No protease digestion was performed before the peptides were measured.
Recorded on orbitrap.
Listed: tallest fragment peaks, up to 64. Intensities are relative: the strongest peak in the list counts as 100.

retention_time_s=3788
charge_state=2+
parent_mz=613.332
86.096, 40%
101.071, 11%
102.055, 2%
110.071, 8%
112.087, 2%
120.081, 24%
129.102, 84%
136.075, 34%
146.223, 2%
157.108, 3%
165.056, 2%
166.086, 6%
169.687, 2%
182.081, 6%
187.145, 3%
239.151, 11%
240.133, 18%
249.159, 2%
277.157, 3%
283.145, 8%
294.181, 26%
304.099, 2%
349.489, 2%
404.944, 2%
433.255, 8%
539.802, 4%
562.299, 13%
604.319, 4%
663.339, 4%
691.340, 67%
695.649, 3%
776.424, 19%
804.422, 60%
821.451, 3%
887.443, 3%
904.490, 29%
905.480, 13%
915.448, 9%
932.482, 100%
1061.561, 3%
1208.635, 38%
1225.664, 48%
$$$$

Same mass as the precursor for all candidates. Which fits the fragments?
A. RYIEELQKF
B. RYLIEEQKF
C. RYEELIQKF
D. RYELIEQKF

A
The b and y ion matches total 7 for A, 5 for B, 5 for C and 5 for D.

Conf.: 0.99
Interpreted peaks:
m/z 166.086: y1
m/z 294.181: y2
m/z 433.255: b3
m/z 562.299: b4
m/z 691.340: b5
m/z 804.422: b6
m/z 932.482: b7
m/z 277.157: y2-NH3
m/z 915.448: b7-NH3
m/z 776.424: a6
m/z 904.490: a7
m/z 604.319: parent-H2O²⁺
m/z 86.096: Imm-L/I
m/z 101.071: Imm-Q
m/z 102.055: Imm-E
m/z 112.087: Imm-R-NH3
m/z 120.081: Imm-F
m/z 136.075: Imm-Y